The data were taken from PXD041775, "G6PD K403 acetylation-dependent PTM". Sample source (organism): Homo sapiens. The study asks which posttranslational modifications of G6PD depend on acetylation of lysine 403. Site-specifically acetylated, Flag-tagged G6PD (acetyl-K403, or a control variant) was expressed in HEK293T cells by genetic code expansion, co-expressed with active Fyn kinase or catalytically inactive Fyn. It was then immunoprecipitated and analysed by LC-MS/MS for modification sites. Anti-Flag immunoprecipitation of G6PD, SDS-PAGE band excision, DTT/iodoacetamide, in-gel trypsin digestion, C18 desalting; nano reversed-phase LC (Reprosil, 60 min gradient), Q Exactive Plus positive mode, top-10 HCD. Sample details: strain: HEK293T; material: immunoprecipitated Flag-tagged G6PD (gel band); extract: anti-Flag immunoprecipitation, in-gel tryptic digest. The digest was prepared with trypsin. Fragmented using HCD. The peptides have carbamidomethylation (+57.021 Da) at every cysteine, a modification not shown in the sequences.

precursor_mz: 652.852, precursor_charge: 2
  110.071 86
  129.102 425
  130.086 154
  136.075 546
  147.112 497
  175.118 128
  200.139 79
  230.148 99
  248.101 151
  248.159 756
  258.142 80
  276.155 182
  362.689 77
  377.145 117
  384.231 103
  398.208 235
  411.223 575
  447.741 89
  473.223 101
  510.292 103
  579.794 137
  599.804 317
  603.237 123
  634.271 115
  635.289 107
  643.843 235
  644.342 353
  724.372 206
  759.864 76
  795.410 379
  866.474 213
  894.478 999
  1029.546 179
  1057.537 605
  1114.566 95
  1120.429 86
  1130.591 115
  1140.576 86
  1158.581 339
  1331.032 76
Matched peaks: 894.478 b8; 248.159 y2; 1057.537 b9; 411.223 y3; 136.075 Y immonium; 147.112 y1; 129.102 y1-H2O; 795.410 b7; 644.342 precursor-NH3++; 1158.581 b10; 398.208 b7++; 643.843 precursor-H2O++; 724.372 b6; 1029.546 a9; 130.086 y1-NH3; 579.794 b10++; 1130.591 y10-H2O; 384.231 b3; 510.292 y4; 230.148 y2-H2O; 447.741 b8++; 1140.576 b10-H2O; 362.689 b6++
Top candidate: RVQPNEAVYTK
Confidence: 99%
Molecular formula: C57H93N17O18 | Theoretical neutral mass: 1303.6884 Da | Intensity explained: 77% | Protein match: Glucose-6-phosphate 1-dehydrogenase (G6PD, P11413) | Position in protein: 393-403 | Protein's organism: Homo sapiens | Measured neutral mass: 1303.689 Da